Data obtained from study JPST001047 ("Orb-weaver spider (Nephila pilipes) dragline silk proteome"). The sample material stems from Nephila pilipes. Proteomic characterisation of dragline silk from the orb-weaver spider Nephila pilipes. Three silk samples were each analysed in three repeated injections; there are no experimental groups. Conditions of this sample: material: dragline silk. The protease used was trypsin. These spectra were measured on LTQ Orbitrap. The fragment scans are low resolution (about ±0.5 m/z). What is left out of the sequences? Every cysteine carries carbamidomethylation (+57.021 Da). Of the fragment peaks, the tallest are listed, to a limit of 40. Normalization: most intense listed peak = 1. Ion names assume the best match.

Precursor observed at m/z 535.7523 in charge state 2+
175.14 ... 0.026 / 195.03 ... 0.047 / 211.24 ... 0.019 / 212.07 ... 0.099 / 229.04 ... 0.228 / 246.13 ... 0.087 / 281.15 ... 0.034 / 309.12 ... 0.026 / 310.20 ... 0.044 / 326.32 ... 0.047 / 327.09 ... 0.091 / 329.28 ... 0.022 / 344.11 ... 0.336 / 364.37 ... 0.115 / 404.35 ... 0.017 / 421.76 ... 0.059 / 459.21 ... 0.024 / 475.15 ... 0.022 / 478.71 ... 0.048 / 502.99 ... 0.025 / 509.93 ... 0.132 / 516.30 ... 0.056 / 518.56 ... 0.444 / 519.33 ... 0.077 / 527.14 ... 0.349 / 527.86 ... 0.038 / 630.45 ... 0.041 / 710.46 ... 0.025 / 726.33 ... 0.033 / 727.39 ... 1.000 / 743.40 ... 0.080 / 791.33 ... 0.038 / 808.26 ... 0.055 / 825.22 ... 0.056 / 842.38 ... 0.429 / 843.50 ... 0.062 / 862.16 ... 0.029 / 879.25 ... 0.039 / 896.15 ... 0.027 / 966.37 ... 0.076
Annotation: y1 175.14, y2 246.13, y4 459.21, y5 516.30, y6 630.45, y7 727.39, y7^2 364.37, y8 842.38, y8^2 421.76, y9^2 478.71, b2 229.04, b3 344.11, b7 726.33, b2-NH3 212.07, b3-NH3 327.09, b8-NH3 808.26, b9-NH3 879.25, parent-H2O^2 527.14, y8+i 843.50
ID: NNDPNGNVAR (0.99)
Modified residues: none; Formula: C41H67N17O17; Calculated mass: 1069.4901 Da; Error: -0.0 ppm; Intensity explained: 71%; Backbone bonds with an ion: 9 of 9; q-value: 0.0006; Protein: Uncharacterized protein (NCL1_55217, A0A8X6NGN0); Location: 94-103